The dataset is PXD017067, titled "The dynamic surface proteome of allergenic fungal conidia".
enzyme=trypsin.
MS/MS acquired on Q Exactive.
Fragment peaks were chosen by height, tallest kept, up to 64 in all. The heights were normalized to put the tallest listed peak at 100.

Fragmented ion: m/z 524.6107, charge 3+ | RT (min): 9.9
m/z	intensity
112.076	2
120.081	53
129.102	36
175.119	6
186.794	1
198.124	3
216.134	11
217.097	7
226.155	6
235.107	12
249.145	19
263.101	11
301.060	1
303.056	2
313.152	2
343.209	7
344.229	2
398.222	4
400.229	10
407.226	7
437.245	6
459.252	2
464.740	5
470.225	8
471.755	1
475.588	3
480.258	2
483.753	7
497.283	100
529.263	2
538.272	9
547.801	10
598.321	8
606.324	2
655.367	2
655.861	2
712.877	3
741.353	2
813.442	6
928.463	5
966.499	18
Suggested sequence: FDSKKPKEDPGPAR (99%)
Mods: none | Theoretical neutral mass: 1570.8104 Da | Precursor error: -0.1 ppm | Matched intensity: 78% | Backbone bonds with an ion: 9 of 13 | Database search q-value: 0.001 | Order not fixed by the main ion series: S3-K4, P6-K7, E8-D9, P12-A13
Explained peaks:
- y5, 497.283
- immonium F, 120.081
- y5++, 249.145
- y9, 966.499
- a2, 235.107
- b2, 263.101
- int(SK), 216.134
- y4, 400.229
- y10++, 547.801
- b9++, 538.272
- int(PKED), 470.225
- y9++, 483.753
- y3, 343.209
- y12+++, 437.245
- int(KP), 226.155
- y1, 175.119
- y13++, 712.877
- y13+++, 475.588
- int(SK-H2O), 198.124
- y5-NH3, 480.258
- int(DSKK), 459.252
- y12++, 655.367
- b9-H2O++, 529.263
- int(SKK), 344.229
- b5, 606.324
- y7, 741.353
- b8-H2O++, 471.755